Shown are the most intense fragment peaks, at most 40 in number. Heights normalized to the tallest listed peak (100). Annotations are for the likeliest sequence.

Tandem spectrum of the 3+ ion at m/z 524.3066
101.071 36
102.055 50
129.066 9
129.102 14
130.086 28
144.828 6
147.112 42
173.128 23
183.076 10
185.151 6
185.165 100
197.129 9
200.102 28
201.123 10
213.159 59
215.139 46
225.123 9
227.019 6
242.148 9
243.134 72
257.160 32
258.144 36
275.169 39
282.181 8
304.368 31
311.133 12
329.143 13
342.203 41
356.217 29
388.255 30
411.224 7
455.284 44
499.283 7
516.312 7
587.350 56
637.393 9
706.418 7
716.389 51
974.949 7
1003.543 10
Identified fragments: 147.112 y1, 275.169 y2, 388.255 y3, 516.312 y4, 587.350 y5, 716.389 y6, 1003.543 y9, 213.159 b2, 342.203 b3, 455.284 b4, 129.102 y1-H2O, 130.086 y1-NH3, 257.160 y2-H2O, 258.144 y2-NH3, 499.283 y4-NH3, 637.393 b6-H2O, 185.165 a2, 173.128 internal LS-CO, 200.102 internal AQ, 201.123 internal LS, 215.139 internal IE-CO, 225.123 internal IE-H2O, 242.148 internal QI, 243.134 internal IE, 311.133 internal EAQ-H2O, 329.143 internal EAQ, 356.217 internal IEL, 101.071 Imm-Q, 102.055 Imm-E
Leading candidate: VIELLSSLEAQIQK
ID confidence: secure
Other candidates: none found
Elemental formula: C70H123N17O23; Calculated mass: 1569.8978 Da; Mass error: +0.1 ppm; Share of listed intensity explained: 90%; Backbone bonds with an ion: 10 of 13; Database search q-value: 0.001; Precursor neutral mass: 1569.898 Da; Residues the ladder does not order: V1-I2, S6-L8

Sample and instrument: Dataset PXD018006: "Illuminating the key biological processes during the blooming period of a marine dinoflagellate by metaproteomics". The sample was obtained from Prorocentrum donghaiense. Sample details: material: cells (field phytoplankton); setting: coastal sea, dinoflagellate bloom area; extract: tryptic peptides, high-pH reversed-phase fraction. Digest: trypsin. How were the spectra acquired? On Q Exactive HF, using HCD.